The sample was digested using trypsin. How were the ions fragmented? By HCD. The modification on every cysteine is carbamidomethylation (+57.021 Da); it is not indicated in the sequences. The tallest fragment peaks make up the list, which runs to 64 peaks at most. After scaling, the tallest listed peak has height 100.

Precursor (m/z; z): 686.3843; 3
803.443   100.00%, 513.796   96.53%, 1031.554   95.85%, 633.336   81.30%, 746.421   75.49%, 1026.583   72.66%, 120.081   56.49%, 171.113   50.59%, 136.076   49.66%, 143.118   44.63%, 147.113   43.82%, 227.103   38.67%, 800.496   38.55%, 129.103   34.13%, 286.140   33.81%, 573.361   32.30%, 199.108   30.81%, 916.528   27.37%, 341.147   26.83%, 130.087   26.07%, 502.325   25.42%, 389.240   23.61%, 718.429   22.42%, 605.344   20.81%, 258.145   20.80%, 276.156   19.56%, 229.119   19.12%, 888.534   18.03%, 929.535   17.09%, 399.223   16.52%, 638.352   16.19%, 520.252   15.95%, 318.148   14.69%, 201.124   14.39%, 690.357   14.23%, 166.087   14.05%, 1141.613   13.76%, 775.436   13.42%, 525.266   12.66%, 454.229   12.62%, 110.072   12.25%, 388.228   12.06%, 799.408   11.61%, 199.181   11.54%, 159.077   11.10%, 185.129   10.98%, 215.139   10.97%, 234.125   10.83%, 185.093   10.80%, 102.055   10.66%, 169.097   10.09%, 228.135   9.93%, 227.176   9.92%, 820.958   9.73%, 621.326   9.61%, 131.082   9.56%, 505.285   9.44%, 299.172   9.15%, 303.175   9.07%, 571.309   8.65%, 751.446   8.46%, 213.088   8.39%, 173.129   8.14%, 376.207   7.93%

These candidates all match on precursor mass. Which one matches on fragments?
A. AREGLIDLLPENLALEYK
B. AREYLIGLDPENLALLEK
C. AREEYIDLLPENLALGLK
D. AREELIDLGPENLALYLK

Select B (AREYLIGLDPENLALLEK).

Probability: 99%
Matched peaks:
102.055  immonium E
129.103  y1-H2O
130.087  y1-NH3
136.076  immonium Y
143.118  int. IG-CO
147.113  y1
171.113  int. IG
185.093  int. DP-CO
185.129  int. LA
199.108  int. PE-CO
199.181  int. LI-CO
201.124  int. LD-CO
213.088  int. DP
227.103  int. PE
227.176  int. LI
228.135  int. NL
229.119  int. LD
258.145  y2-H2O
276.156  y2
286.140  int. GLD
299.172  int. NLA
341.147  int. PEN
389.240  y3
399.223  int. IGLD
454.229  int. PENL
502.325  y4
505.285  y9-NH3++
513.796  y9++
520.252  b4
525.266  int. PENLA
571.309  y10++
573.361  y5
605.344  a5
633.336  b5
638.352  int. PENLAL
718.429  a6
746.421  b6
800.496  y7
803.443  b7
888.534  a8
916.528  b8
929.535  y8
1026.583  y9
1031.554  b9
1141.613  y10